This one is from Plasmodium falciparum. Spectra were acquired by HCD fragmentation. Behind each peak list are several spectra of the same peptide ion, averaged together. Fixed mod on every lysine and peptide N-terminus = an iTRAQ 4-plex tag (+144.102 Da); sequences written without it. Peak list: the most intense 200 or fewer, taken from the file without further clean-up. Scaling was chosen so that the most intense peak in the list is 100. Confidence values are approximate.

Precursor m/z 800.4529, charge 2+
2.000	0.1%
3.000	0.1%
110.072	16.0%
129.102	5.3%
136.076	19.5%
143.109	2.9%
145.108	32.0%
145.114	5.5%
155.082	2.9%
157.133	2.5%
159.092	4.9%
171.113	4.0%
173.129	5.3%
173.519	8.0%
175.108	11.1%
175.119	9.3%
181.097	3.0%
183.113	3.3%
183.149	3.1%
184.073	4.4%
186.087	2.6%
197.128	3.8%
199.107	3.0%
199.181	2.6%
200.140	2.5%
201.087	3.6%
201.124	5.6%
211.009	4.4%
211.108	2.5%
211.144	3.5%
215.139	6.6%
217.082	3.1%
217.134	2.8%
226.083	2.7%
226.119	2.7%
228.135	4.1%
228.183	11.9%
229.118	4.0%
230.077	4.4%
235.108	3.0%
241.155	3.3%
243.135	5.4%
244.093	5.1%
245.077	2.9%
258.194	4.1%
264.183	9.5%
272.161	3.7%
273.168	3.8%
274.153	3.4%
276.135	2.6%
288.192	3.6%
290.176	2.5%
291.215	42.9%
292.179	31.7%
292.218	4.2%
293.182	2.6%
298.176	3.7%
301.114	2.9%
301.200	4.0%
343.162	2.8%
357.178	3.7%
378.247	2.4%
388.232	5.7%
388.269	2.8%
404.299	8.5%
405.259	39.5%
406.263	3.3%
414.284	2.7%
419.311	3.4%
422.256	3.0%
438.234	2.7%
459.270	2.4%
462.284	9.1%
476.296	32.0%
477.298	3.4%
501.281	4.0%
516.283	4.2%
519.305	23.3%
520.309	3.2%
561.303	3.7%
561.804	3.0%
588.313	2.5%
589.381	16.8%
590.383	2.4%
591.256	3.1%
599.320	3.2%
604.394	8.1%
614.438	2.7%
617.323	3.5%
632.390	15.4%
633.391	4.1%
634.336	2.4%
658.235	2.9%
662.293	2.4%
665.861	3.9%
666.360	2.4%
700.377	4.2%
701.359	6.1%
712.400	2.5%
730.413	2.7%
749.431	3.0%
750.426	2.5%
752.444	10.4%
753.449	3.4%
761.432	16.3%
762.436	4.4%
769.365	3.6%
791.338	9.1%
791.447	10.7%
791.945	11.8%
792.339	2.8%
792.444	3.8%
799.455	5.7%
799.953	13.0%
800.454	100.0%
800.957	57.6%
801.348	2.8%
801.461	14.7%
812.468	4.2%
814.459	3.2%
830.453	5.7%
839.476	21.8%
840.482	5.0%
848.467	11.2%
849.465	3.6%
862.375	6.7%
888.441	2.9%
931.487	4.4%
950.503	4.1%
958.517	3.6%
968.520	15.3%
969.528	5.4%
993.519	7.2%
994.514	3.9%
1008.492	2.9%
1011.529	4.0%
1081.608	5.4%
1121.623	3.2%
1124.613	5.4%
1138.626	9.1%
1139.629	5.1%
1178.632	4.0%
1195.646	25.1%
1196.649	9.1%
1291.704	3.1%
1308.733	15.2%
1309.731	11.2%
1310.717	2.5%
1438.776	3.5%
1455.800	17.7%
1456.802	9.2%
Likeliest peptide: FLGGLESYLANK - almost certain
Molecular formula: C69[13C]6H118N16[15N]2O20 | Bonds covered: 11 of 11
Peak annotations:
mz,ion
291.215,y1
476.296,y3
589.381,y4
752.444,y5
839.476,y6
968.520,y7
1081.608,y8
1138.626,y9
1308.733,y11
292.179,b1
405.259,b2
462.284,b3
519.305,b4
632.390,b5
761.432,b6
848.467,b7
1011.529,b8
1124.613,b9
1195.646,b10
388.232,y2-NH3
459.270,y3-NH3
950.503,y7-H2O
561.303,y9-NH3^2
830.453,b7-H2O
993.519,b8-H2O
264.183,a1
604.394,a5
791.447,prec-H2O^2
791.945,prec-NH3^2
800.454,prec^2
171.113,LG internal
186.087,AN internal
215.139,LE-CO internal
217.082,ES internal
228.135,LGG internal
243.135,LE internal
357.178,GGLE internal
136.076,immonium Y
145.108,cleaved tag
292.218,y1 isotope
293.182,b1 isotope
406.263,b2 isotope
477.298,y3 isotope
520.309,b4 isotope
561.804,y9-NH3^2 isotope
590.383,y4 isotope
633.391,b5 isotope
753.449,y5 isotope
762.436,b6 isotope
792.444,prec-NH3^2 isotope
800.957,prec^2 isotope
801.461,prec^2 2nd isotope
840.482,y6 isotope
849.465,b7 isotope
969.528,y7 isotope
994.514,b8-H2O isotope
1139.629,y9 isotope
1196.649,b10 isotope
1309.731,y11 isotope
1310.717,y11 2nd isotope